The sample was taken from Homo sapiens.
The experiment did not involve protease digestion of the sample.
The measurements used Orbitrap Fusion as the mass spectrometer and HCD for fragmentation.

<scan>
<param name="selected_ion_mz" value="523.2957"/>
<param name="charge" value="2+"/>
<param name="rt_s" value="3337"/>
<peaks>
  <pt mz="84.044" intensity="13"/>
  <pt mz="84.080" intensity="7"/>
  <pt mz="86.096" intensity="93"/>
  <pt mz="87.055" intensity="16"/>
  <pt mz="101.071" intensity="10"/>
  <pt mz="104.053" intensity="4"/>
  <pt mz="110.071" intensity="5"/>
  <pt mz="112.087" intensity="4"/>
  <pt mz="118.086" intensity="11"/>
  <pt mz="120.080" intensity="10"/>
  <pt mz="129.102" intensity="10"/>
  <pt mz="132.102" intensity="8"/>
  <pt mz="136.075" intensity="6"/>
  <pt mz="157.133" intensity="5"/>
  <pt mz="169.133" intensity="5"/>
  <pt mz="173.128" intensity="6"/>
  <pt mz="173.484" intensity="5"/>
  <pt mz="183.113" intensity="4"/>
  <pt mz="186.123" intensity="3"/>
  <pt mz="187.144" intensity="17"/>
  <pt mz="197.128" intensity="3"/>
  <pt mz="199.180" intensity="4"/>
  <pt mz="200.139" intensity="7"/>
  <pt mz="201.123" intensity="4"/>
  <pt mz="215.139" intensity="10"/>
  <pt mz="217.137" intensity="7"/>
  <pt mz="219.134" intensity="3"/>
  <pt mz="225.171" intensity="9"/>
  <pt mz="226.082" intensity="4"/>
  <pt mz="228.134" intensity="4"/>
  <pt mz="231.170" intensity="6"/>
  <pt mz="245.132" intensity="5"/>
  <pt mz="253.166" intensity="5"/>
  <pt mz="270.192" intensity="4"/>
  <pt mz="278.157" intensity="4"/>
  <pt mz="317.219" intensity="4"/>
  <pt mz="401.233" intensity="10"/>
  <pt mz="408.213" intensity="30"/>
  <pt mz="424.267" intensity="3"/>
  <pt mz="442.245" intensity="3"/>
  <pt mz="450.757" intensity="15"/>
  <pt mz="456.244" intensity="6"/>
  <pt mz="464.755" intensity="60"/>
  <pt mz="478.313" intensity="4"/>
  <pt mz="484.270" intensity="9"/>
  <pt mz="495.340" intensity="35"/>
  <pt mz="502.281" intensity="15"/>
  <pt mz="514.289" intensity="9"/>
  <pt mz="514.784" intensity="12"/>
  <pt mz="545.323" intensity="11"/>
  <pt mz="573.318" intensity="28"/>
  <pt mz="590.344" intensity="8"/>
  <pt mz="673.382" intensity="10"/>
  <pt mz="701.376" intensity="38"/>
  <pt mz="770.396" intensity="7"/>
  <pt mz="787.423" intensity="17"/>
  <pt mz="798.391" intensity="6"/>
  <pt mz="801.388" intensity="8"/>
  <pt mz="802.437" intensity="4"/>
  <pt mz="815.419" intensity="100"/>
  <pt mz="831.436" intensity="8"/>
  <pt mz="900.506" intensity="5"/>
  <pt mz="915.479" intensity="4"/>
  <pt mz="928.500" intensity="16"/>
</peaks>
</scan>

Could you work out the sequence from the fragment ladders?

The precursor at m/z 523.2957, charge 2+, has a neutral mass of 1044.577 Da.

b-ion series, N-terminus onward, starting at 1.007 (a proton):
b2 270.192: +269.185 = a gap that fits L/I + R (order open)
b3 401.233: +131.041 = M
b4 502.281: +101.048 = T
b5 573.318: +71.037 = A
b6 701.376: +128.058 = Q
b7 815.419: +114.043 = N
b8 928.500: +113.081 = L/I
From the end of the b ladder to the whole peptide (MH+, less water): 99.07 = V

Combined: <269.185>MTAQNLV. These steps give only the mass of each gap. Each L may be isoleucine.

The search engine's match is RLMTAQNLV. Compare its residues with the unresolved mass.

269.185: RL, 269.185 by calculation
The whole peptide comes to 1044.575 Da, against 1044.577 measured.

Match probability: 0.99
Annotation: 118.086 y1; 231.170 y2; 270.192 b2; 401.233 b3; 502.281 b4; 573.318 b5; 701.376 b6; 815.419 b7; 408.213 b7++; 928.500 b8; 464.755 b8++; 456.244 y4-NH3; 253.166 b2-NH3; 484.270 b4-H2O; 278.157 b5-H2O++; 798.391 b7-NH3; 545.323 a5; 673.382 a6; 787.423 a7; 900.506 a8; 514.289 parent-H2O++; 514.784 parent-NH3++; 200.139 internal-NL-CO; 217.137 internal-LM-CO; 228.134 internal-NL; 245.132 internal-LM; 84.044 imm(Q-NH3); 86.096 imm(L/I); 87.055 imm(N); 101.071 imm(Q); 104.053 imm(M); 112.087 imm(R-NH3)